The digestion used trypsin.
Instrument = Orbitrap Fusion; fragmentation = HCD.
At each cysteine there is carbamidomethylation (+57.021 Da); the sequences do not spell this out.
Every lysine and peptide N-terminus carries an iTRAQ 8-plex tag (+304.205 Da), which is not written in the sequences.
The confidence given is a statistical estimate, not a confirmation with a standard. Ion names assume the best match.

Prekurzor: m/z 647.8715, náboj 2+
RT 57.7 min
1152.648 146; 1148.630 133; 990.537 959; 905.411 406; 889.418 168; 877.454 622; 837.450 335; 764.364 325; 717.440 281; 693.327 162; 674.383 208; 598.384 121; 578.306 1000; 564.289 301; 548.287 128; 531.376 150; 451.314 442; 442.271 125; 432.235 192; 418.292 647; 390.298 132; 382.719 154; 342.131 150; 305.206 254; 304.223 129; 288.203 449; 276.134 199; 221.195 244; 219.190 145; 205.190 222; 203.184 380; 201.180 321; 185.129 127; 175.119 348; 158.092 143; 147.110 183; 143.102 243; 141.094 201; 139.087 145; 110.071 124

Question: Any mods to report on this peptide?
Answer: None to report.

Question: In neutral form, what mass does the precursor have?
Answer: It comes to 1293.728 Da, via (m/z − 1.00728) × 2.

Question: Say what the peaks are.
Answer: [(578.306, "y5"), (418.292, "b1"), (877.454, "y8"), (175.119, "y1"), (764.364, "y7"), (717.440, "b4"), (693.327, "y6"), (531.376, "b2"), (158.092, "y1-17"), (390.298, "a1")]

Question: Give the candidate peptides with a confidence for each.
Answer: LLADFQAGR, confident

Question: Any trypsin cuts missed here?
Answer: Missed cleavages: none.

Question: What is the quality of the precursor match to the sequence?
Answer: Theoretical m/z = 647.8747, thus error = -4.9 ppm.

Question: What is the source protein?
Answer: Plectin (A0A8D0NHE9), residues 4363 to 4371; the same sequence is also encoded elsewhere (other genes: 28).